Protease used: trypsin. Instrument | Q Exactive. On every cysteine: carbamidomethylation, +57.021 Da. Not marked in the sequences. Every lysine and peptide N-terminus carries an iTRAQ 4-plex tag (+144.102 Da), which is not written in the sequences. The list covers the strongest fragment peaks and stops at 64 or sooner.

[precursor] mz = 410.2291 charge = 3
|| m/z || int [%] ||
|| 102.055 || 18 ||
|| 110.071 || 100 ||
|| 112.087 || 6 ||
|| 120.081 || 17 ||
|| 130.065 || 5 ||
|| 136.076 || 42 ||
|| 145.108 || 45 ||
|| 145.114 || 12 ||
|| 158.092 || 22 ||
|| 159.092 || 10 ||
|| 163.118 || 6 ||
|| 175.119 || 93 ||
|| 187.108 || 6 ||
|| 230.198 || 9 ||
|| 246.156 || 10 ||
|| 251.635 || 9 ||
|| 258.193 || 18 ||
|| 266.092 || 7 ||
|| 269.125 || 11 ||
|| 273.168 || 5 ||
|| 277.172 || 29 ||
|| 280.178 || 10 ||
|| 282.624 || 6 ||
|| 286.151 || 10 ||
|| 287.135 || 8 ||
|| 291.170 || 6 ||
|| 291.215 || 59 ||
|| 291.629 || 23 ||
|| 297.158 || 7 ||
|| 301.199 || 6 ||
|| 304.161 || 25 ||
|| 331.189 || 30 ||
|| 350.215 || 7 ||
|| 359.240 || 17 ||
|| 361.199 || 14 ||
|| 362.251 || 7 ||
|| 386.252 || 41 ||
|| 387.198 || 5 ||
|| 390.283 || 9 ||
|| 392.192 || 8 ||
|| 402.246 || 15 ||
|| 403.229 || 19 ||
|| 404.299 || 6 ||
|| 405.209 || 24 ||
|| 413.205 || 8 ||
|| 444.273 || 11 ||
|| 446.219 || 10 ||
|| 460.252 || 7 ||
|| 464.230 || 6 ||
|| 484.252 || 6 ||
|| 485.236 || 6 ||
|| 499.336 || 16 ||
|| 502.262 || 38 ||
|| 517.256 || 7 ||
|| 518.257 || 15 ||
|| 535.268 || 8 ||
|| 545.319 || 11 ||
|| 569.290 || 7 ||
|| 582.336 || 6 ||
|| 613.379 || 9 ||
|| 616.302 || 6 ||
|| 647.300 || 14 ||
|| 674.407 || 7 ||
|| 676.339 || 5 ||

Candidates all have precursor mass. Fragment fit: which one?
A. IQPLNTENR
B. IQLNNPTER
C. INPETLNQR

B

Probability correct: 99%
Annotation: 175.119 (y1); 145.108 (intact tag); 386.252 (b2); 502.262 (y4); 304.161 (y2); 405.209 (y3); 158.092 (y1-NH3); 258.193 (b1); 102.055 (imm(E)); 499.336 (b3); 286.151 (y2-H2O); 230.198 (a1); 251.635 (y4++); 613.379 (b4); 287.135 (y2-NH3); 484.252 (y4-H2O); 485.236 (y4-NH3); 112.087 (imm(R-NH3)); 616.302 (y5); 387.198 (y3-H2O)